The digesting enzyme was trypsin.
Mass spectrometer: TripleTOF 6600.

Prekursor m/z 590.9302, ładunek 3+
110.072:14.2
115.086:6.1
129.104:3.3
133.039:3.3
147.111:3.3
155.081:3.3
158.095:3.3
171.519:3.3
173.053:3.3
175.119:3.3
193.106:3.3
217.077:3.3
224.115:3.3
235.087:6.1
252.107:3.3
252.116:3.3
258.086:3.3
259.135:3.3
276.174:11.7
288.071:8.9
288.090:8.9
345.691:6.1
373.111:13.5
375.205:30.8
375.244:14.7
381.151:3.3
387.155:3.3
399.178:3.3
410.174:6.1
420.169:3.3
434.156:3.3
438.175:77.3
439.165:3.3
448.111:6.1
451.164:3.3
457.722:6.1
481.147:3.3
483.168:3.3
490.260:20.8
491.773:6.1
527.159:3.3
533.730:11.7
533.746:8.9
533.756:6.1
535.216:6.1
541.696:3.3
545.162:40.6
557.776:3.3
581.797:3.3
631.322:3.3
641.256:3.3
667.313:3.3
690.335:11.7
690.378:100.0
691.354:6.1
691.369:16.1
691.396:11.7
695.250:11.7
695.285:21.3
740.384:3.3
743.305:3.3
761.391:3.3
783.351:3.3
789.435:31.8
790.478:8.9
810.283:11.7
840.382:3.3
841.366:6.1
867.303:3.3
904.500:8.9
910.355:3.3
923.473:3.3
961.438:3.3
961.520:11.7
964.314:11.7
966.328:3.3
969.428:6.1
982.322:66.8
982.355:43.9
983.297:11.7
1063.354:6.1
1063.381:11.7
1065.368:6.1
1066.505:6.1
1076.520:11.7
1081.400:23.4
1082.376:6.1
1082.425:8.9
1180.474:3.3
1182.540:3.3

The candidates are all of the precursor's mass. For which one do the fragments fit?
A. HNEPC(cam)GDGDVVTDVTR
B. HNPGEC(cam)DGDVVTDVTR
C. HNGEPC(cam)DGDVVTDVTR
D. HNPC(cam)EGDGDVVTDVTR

C = HNGEPC(cam)DGDVVTDVTR.

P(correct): 99%
Assigned peaks: 175.119 is y1+ | 276.174 is y2+ | 375.244 is y3+ | 490.260 is y4+ | 690.378 is y6+ | 345.691 is y6++ | 789.435 is y7+ | 904.500 is y8+ | 961.520 is y9+ | 1076.520 is y10+ | 667.313 is y12++ | 252.107 is b2+ | 438.175 is b4+ | 535.216 is b5+ | 695.250 is b6+ | 810.283 is b7+ | 867.303 is b8+ | 434.156 is b8++ | 982.322 is b9+ | 1081.400 is b10+ | 1180.474 is b11+ | 641.256 is b12++ | 158.095 is y1-NH3+ | 259.135 is y2-NH3+ | 235.087 is b2-NH3+ | 420.169 is b4-H2O+ | 964.314 is b9-H2O+ | 483.168 is b9-NH3++ | 1063.381 is b10-H2O+ | 224.115 is a2+ | 410.174 is a4+ | 173.053 is internal-DG | 217.077 is internal-TD | 258.086 is internal-PC(cam) | 373.111 is internal-PC(cam)D | 387.155 is internal-DGDV | 448.111 is internal-C(cam)DGD | 545.162 is internal-PC(cam)DGD | 110.072 is imm. H